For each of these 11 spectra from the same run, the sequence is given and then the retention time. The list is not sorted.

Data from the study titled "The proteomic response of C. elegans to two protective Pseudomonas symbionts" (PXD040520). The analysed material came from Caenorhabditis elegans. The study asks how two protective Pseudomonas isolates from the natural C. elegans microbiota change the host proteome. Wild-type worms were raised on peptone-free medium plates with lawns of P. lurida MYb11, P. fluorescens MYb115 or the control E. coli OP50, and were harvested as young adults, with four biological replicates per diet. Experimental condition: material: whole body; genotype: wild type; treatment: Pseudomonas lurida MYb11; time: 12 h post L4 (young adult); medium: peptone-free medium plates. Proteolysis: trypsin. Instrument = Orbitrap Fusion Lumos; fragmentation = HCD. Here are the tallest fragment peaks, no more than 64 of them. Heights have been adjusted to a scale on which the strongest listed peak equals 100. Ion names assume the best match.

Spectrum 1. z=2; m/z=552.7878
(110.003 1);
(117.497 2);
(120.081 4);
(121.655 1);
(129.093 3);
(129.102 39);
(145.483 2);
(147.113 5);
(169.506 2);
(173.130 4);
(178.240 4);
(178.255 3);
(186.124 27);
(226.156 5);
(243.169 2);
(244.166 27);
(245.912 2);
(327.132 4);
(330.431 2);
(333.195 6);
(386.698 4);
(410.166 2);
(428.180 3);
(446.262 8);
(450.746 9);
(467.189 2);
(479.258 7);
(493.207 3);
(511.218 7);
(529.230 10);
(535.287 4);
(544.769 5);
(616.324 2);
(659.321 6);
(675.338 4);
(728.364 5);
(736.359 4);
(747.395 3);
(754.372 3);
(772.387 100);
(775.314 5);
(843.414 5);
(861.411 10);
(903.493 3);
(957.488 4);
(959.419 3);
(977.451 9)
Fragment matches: [(147.113, "y1 +K"), (244.166, "y2 +P"), (446.262, "y4 +TT"), (675.338, "y6 +ND"), (772.387, "y7 +P"), (386.698, "y7++"), (450.746, "y8++ +K"), (479.258, "y9++ +G"), (333.195, "b3 +FGK"), (659.321, "b6 +PND"), (861.411, "b8 +TT"), (129.102, "y1-H2O"), (226.156, "y2-H2O"), (754.372, "y7-H2O"), (843.414, "b8-H2O"), (186.124, "int GK"), (327.132, "int PND"), (428.180, "int PNDT"), (529.230, "int PNDTT"), (120.081, "imm(F)")]
Best candidate: FGKPNDTTPK
Match probability: 0.99
RT (min): 31.5

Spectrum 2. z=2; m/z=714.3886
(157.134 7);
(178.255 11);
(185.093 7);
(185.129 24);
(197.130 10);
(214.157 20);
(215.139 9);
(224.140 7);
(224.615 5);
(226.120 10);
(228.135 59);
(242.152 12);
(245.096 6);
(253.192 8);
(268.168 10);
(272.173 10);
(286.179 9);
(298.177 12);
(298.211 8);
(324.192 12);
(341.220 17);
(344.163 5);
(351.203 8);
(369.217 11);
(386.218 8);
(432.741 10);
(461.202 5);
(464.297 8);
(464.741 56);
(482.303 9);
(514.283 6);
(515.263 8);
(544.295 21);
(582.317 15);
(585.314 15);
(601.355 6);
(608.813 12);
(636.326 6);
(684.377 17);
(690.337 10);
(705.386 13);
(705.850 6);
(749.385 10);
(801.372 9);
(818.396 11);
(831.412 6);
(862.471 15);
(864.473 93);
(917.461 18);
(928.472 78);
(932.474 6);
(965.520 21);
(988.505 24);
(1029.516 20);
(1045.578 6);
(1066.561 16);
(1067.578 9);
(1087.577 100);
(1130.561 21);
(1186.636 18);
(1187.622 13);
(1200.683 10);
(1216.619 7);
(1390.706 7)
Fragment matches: [(272.173, "y2 +PR"), (386.218, "y3 +N"), (514.283, "y4 +Q"), (585.314, "y5 +A"), (684.377, "y6 +V"), (831.412, "y7 +M[Oxidation]"), (928.472, "y8 +P"), (464.741, "y8++"), (1029.516, "y9 +T"), (515.263, "y9++"), (1130.561, "y10 +T"), (185.129, "b2 +LA"), (298.211, "b3 +L"), (864.473, "y8-CH4SO"), (432.741, "y8-CH4SO++"), (965.520, "y9-CH4SO"), (482.303, "b5-H2O"), (157.134, "a2"), (705.386, "parent-H2O++"), (268.168, "int ALT-H2O"), (286.179, "int ALT"), (344.163, "int PM[Oxidation]V")]
Best candidate: LALTTPM[Oxidation]VAQNPR
Match probability: 0.99
RT (min): 86.6

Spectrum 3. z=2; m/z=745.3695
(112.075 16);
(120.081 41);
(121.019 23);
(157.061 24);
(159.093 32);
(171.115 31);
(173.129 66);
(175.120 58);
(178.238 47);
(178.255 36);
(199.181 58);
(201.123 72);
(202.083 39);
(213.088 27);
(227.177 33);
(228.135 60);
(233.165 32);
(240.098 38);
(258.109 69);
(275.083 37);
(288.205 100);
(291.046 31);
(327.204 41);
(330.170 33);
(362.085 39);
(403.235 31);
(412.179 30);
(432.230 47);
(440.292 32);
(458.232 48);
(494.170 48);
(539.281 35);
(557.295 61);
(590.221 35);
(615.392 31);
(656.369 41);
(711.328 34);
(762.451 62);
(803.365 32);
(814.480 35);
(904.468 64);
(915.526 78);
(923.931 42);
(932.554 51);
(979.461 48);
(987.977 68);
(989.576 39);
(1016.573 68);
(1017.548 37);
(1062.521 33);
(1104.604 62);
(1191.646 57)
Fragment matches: [(494.170, "y4"), (201.123, "b2 +SL"), (330.170, "b3 +E"), (458.232, "b4 +Q"), (557.295, "b5 +V"), (656.369, "b6 +V"), (202.083, "y2-H2O"), (590.221, "y5-NH3"), (539.281, "b5-H2O"), (173.129, "a2"), (327.204, "int QVV"), (440.292, "int QVVL")]
Best candidate: SLEQVVLNLC[Carbamidomethyl]NSN
Match probability: 0.99
RT (min): 143.2

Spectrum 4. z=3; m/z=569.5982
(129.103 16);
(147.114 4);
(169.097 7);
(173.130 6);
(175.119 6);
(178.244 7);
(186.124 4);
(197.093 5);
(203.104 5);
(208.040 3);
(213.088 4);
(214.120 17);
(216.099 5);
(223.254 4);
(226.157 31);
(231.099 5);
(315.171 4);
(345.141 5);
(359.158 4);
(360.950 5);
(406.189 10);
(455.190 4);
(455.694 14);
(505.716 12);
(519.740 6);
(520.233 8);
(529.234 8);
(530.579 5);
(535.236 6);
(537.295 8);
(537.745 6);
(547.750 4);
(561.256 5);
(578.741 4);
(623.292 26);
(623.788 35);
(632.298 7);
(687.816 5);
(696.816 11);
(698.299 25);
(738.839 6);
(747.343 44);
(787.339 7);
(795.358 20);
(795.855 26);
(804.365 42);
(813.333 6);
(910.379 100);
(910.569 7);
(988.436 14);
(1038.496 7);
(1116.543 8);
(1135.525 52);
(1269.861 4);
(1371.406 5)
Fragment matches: [(175.119, "y1 +R"), (406.189, "y3 +AC[Carbamidomethyl]"), (535.236, "y4 +E"), (698.299, "y5 +Y"), (813.333, "y6 +D"), (910.379, "y7 +P"), (455.694, "y7++"), (519.740, "y8++ +K"), (1135.525, "y9 +P"), (632.298, "y10++ +Q"), (696.816, "y11++ +E"), (747.343, "y12++ +T"), (804.365, "y13++ +N"), (214.120, "b2 +VN"), (315.171, "b3 +T"), (623.292, "y10-H2O++"), (623.788, "y10-NH3++"), (687.816, "y11-H2O++"), (738.839, "y12-NH3++"), (795.358, "y13-H2O++"), (795.855, "y13-NH3++"), (197.093, "b2-NH3"), (186.124, "a2"), (203.104, "int TE-CO"), (213.088, "int PD"), (216.099, "int NT"), (226.157, "int PK"), (231.099, "int TE"), (345.141, "int NTE"), (359.158, "int TEQ")]
Best candidate: VNTEQPKPDYEAC[Carbamidomethyl]R
Match probability: 0.99
RT (min): 43.9

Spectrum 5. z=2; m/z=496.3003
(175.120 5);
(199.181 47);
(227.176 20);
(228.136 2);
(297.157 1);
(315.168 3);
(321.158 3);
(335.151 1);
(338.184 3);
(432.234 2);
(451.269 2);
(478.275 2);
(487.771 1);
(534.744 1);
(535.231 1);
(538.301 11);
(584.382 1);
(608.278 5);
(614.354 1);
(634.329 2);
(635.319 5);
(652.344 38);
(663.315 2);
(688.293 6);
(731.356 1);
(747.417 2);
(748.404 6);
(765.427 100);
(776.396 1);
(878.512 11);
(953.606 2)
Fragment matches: [(175.120, "y1 +R"), (338.184, "y2 +Y"), (451.269, "y3 +L"), (538.301, "y4 +S"), (652.344, "y5 +N"), (765.427, "y6 +I"), (878.512, "y7 +I"), (227.176, "b2 +LI"), (321.158, "y2-NH3"), (634.329, "y5-H2O"), (635.319, "y5-NH3"), (747.417, "y6-H2O"), (748.404, "y6-NH3"), (199.181, "a2"), (228.136, "int IN"), (297.157, "int INS-H2O"), (315.168, "int INS")]
Best candidate: LIINSLYR
Match probability: 0.99
RT (min): 106.9

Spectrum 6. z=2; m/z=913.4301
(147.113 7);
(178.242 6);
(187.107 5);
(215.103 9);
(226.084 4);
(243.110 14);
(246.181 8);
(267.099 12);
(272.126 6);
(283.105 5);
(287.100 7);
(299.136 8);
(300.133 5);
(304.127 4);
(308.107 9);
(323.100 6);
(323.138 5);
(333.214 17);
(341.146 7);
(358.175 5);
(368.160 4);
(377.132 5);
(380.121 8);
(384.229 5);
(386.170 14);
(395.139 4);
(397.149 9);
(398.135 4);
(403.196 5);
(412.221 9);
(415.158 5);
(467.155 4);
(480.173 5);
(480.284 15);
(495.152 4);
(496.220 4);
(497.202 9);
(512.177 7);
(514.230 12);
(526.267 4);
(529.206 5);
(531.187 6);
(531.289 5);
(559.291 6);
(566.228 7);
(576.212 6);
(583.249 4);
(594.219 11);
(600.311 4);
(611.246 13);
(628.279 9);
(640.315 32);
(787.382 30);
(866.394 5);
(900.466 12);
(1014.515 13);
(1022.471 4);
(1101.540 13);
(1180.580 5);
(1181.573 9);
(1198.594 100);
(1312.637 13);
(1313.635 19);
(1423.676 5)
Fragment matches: [(147.113, "y1 +K"), (246.181, "y2 +V"), (333.214, "y3 +S"), (480.284, "y4 +F"), (640.315, "y5 +C[Carbamidomethyl]"), (787.382, "y6 +F"), (900.466, "y7 +L"), (1014.515, "y8 +N"), (1101.540, "y9 +S"), (1198.594, "y10 +P"), (1312.637, "y11 +N"), (215.103, "b2 +VD"), (272.126, "b3 +G"), (386.170, "b4 +N"), (514.230, "b5 +Q"), (628.279, "b6 +N"), (1180.580, "y10-H2O"), (1181.573, "y10-NH3"), (1423.676, "y12-NH3"), (368.160, "b4-H2O"), (496.220, "b5-H2O"), (497.202, "b5-NH3"), (611.246, "b6-NH3"), (187.107, "a2"), (358.175, "a4"), (243.110, "int NQ"), (287.100, "int DGN"), (299.136, "int NPS"), (300.133, "int GNQ"), (308.107, "int FC[Carbamidomethyl]"), (395.139, "int C[Carbamidomethyl]FS"), (412.221, "int PSNL"), (415.158, "int DGNQ"), (559.291, "int PSNLF"), (1313.635, "y11 13C")]
Best candidate: VDGNQNPSNLFC[Carbamidomethyl]FSVK
Match probability: 0.99
RT (min): 124.9

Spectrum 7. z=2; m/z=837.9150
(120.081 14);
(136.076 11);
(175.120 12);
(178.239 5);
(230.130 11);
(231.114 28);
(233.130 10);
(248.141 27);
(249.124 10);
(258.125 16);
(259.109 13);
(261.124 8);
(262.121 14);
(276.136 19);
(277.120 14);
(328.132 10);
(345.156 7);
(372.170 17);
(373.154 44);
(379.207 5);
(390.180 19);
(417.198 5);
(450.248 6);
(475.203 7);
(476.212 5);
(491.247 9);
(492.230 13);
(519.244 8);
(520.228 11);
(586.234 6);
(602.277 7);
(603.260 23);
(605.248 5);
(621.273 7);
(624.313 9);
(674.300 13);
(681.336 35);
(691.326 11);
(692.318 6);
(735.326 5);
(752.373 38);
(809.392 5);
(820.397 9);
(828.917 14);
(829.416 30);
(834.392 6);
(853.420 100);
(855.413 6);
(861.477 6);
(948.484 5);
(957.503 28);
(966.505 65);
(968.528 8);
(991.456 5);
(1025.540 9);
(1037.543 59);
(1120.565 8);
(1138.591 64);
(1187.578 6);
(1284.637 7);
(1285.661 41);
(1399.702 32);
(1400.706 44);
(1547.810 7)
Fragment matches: [(175.120, "y1 +R"), (379.207, "y3 +FG"), (450.248, "y4 +A"), (624.313, "y6 +SS"), (681.336, "y7 +G"), (752.373, "y8 +A"), (853.420, "y9 +T"), (966.505, "y10 +I"), (1037.543, "y11 +A"), (1138.591, "y12 +T"), (1285.661, "y13 +F"), (1399.702, "y14 +N"), (276.136, "b2 +QF"), (390.180, "b3 +N"), (258.125, "b2-H2O"), (259.109, "b2-NH3"), (372.170, "b3-H2O"), (373.154, "b3-NH3"), (621.273, "b5-NH3"), (691.326, "b6-H2O"), (248.141, "a2"), (828.917, "parent-H2O++"), (231.114, "int FT-H2O"), (249.124, "int FT"), (262.121, "int FN"), (120.081, "imm(F)"), (1400.706, "y14 13C")]
Best candidate: QFNFTAITAGSSAFGR
Match probability: 0.99
RT (min): 131.4

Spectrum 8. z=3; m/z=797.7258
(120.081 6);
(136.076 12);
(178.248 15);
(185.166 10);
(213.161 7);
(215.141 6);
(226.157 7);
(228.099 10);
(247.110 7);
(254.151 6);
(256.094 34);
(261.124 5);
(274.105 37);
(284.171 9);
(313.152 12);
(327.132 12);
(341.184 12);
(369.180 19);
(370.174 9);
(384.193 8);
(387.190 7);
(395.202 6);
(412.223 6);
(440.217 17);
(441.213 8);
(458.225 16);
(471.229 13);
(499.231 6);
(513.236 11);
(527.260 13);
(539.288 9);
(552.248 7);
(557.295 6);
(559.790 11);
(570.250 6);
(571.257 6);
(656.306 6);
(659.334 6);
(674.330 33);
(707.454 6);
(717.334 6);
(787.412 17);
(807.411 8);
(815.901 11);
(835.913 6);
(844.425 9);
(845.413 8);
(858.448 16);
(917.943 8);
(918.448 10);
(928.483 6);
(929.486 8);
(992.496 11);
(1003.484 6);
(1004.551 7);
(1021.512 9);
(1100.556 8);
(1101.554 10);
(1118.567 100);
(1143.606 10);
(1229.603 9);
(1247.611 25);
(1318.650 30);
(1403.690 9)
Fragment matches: [(284.171, "y2 +HK"), (527.260, "y4 +NE"), (674.330, "y5 +F"), (787.412, "y6 +I"), (1021.512, "y8 +YA"), (1118.567, "y9 +P"), (559.790, "y9++"), (1247.611, "y10 +E"), (1318.650, "y11 +A"), (815.901, "y14++ +PSQ"), (917.943, "y16++ +FG"), (274.105, "b3 +DGT"), (387.190, "b4 +I"), (458.225, "b5 +A"), (557.295, "b6 +V"), (858.448, "b9 +FGP"), (395.202, "y3-H2O"), (1100.556, "y9-H2O"), (1229.603, "y10-H2O"), (256.094, "b3-H2O"), (369.180, "b4-H2O"), (440.217, "b5-H2O"), (539.288, "b6-H2O"), (215.141, "int TI"), (261.124, "int PY"), (313.152, "int PSQ"), (370.174, "int GPSQ"), (384.193, "int PSQA"), (513.236, "int PSQAE"), (120.081, "imm(F)"), (136.076, "imm(Y)"), (918.448, "y16++ 13C"), (1101.554, "y9-H2O 13C")]
Best candidate: DGTIAVFGPSQAEPYAIFNEHK
Match probability: 0.99
RT (min): 137.6

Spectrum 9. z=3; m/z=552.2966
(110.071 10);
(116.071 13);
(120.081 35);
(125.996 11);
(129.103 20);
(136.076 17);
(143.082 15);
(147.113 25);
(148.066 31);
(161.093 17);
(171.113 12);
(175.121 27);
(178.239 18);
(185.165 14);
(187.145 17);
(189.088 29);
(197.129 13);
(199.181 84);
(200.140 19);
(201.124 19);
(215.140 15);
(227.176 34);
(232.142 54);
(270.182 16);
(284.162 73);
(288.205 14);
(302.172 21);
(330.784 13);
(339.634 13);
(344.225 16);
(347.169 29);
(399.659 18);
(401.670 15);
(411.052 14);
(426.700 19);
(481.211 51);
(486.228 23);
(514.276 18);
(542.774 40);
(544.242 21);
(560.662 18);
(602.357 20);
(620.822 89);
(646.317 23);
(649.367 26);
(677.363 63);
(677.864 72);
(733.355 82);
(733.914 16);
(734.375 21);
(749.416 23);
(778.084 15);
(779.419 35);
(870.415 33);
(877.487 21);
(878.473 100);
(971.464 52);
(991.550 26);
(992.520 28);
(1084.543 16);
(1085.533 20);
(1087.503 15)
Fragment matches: [(175.121, "y1 +R"), (232.142, "y2 +G"), (347.169, "y3 +D"), (646.317, "y6 +ALD"), (733.355, "y7 +S"), (870.415, "y8 +H"), (971.464, "y9 +T"), (486.228, "y9++"), (1084.543, "y10 +L"), (542.774, "y10++"), (620.822, "y12++ +GV"), (677.363, "y13++ +L"), (733.914, "y14++ +L"), (189.088, "b2 +ST"), (302.172, "b3 +L"), (426.700, "y8-H2O++"), (284.162, "b3-H2O"), (991.550, "b10-H2O"), (161.093, "a2"), (171.113, "int LG"), (187.145, "int TL-CO"), (197.129, "int TL-H2O"), (199.181, "int LL-CO"), (215.140, "int TL"), (227.176, "int LL"), (270.182, "int LGV"), (110.071, "imm(H)"), (677.864, "y13++ 13C")]
Best candidate: STLLGVLTHSALDDGR
Match probability: 0.99
RT (min): 130.8

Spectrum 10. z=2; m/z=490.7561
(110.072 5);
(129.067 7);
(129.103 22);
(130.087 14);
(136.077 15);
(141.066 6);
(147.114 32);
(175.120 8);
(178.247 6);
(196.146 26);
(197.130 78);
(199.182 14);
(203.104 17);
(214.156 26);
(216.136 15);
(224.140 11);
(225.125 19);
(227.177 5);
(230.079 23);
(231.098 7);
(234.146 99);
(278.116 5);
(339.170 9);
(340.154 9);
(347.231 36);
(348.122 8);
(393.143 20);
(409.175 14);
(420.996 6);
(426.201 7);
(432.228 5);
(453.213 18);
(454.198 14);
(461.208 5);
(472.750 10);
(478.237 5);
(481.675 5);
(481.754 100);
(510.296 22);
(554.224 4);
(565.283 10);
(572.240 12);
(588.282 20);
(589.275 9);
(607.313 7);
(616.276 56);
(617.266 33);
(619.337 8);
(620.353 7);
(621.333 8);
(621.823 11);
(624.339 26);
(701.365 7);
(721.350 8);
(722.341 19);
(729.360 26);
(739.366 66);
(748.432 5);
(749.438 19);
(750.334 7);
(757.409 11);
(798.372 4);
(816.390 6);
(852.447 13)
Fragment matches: [(147.114, "y1 +K"), (234.146, "y2 +S"), (347.231, "y3 +L"), (510.296, "y4 +Y"), (624.339, "y5 +N"), (739.366, "y6 +D"), (852.447, "y7 +L"), (129.103, "y1-H2O"), (130.087, "y1-NH3"), (216.136, "y2-H2O"), (607.313, "y5-NH3"), (721.350, "y6-H2O"), (722.341, "y6-NH3"), (224.140, "b2-H2O"), (225.125, "b2-NH3"), (339.170, "b3-H2O"), (340.154, "b3-NH3"), (453.213, "b4-H2O"), (454.198, "b4-NH3"), (616.276, "b5-H2O"), (617.266, "b5-NH3"), (729.360, "b6-H2O"), (816.390, "b7-H2O"), (214.156, "a2"), (481.754, "parent-H2O++"), (230.079, "int DN"), (278.116, "int NY"), (393.143, "int DNY"), (136.077, "imm(Y)")]
Best candidate: QLDNYLSK
Match probability: 0.99
RT (min): 67.0

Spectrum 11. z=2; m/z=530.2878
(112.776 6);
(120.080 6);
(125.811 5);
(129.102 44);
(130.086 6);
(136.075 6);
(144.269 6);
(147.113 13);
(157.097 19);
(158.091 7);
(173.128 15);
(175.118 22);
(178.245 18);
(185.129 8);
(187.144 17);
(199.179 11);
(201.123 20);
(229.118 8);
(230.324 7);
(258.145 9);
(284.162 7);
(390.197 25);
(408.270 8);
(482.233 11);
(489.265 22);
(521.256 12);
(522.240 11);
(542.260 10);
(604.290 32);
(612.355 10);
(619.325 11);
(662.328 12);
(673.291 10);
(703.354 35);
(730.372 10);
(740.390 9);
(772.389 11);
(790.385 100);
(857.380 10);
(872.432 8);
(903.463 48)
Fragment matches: [(147.113, "y1 +K"), (390.197, "y3 +NE"), (489.265, "y4 +V"), (604.290, "y5 +D"), (703.354, "y6 +V"), (790.385, "y7 +S"), (903.463, "y8 +L"), (157.097, "b2 +GV"), (130.086, "y1-NH3"), (258.145, "y2-H2O"), (772.389, "y7-H2O"), (129.102, "a2"), (173.128, "int LS-CO"), (201.123, "int LS")]
Best candidate: GVLSVDVNEK
Match probability: 0.99
RT (min): 78.1